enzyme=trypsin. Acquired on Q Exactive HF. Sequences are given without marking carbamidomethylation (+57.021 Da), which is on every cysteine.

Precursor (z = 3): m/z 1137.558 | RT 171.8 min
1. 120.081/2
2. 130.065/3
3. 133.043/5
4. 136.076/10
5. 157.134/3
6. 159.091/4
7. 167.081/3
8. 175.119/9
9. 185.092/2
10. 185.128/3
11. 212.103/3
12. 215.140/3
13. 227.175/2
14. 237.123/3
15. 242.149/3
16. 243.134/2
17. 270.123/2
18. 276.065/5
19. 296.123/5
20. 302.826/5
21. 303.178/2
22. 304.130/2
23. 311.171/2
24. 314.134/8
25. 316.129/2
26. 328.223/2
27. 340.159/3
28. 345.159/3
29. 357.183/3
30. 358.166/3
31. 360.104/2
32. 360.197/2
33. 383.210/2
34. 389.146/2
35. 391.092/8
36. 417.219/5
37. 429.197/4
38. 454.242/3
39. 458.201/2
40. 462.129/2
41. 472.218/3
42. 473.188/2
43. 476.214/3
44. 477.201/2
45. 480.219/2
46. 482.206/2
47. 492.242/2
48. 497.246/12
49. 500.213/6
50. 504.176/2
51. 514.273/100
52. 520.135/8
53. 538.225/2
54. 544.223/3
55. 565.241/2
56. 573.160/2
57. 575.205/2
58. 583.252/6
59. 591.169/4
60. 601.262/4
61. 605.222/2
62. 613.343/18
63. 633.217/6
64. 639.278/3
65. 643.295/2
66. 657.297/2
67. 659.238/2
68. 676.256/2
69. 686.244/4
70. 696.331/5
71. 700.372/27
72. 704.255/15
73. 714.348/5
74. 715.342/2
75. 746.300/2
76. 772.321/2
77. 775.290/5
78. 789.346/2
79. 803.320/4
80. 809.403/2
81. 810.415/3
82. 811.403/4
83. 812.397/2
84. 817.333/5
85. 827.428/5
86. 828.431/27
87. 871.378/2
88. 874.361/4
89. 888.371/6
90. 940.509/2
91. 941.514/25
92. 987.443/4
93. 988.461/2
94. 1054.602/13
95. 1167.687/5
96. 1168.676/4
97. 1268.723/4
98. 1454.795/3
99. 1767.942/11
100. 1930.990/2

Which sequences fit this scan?
AICDDEIAVTYGTAYPSEWTLLLQSVPGGQR
Assignment confidence: very strong

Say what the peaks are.
133.04,imm C(cam)
136.08,imm Y
157.13,a2
159.09,imm W
167.08,int(PS-H2O)
175.12,y1
185.09,int(PS)
185.13,b2
212.10,int(PGG)
215.14,int(TL)
227.18,int(LL)
242.15,int(LQ)
243.13,int(EI)
276.07,int(CD)
296.12,int(PSE-H2O)
303.18,y2
311.17,int(VPGG)
314.13,int(PSE)
316.13,int(EW)
328.22,int(TLL)
340.16,int(PGGQ)
345.16,b3
360.10,int(DDE)
360.20,y3
389.15,int(ICD)
391.09,int(CDD)
417.22,y4
429.20,int(DEIA)
473.19,int(DDEI)
477.20,int(YPSE)
497.25,y5-NH3
500.21,int(PSEW)
504.18,int(ICDD)
514.27,y5
520.14,int(CDDE)
575.21,b5
601.26,int(PSEWT)
613.34,y6
676.26,a6
686.24,b6-H2O
700.37,y7
704.26,b6
714.35,int(PSEWTL)
789.35,a7
810.42,y8-H2O
811.40,y8-NH3
817.33,b7
827.43,y15-NH3²⁺
828.43,y8
888.37,b8
941.51,y9
987.44,b9
1054.60,y10
1167.69,y11
1268.72,y12
1454.80,y13
1767.94,y16
1930.99,y17

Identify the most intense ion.
m/z 514.273 represents y5, namely the last 5 residues (PGGQR), charge 1+.

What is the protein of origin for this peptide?
Signal peptidase I (lepB, B4F048, Proteus mirabilis), residues 174 to 204.

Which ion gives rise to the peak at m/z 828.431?
Identity of m/z 828.431: y8 - the last 8 residues (QSVPGGQR), charge 1+.